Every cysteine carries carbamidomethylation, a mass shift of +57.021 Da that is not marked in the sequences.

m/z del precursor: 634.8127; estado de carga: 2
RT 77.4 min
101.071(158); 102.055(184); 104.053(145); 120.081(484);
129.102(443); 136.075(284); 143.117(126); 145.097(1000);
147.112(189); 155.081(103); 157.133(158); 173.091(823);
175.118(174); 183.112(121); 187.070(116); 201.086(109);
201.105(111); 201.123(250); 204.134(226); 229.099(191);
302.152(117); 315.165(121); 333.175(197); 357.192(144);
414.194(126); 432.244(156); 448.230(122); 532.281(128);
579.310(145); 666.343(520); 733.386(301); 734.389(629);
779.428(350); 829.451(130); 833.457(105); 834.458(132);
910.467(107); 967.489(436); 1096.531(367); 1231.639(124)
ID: TAEGMISFVEGK (secure)
Mods: none
Calculated mass: 1267.6118 Da
Precursor error: -0.8 ppm
Share of listed intensity explained: 68%
Bond coverage: 10 of 11
Observed mass: 1267.611 Da
Peaks accounted for: imm(E) (102.055), imm(M) (104.053), imm(F) (120.081), y1-H2O (129.102), a2 (145.097), y1 (147.112), b2-H2O (155.081), b2 (173.091), int(IS-H2O) (183.112), int(EG) (187.070), int(AE) (201.086), int(IS) (201.123), y2 (204.134), int(GMI) (302.152), y3-H2O (315.165), y3 (333.175), y4 (432.244), y5 (579.310), y6 (666.343), y7 (779.428), y8 (910.467), y9 (967.489), y10 (1096.531)

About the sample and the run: Organism of origin: Marchantia polymorpha. Experimental condition: run type: fraction series; material: thallus with rhizoids; pooled conditions: Tak-1, Tak-2, Mpfer-1, Mpmri-1; extract: strong cation exchange fractionation; fraction: SCX fraction 7. Proteins were digested with trypsin. The mass spectrometer used was Q Exactive Plus, with HCD as the fragmentation method.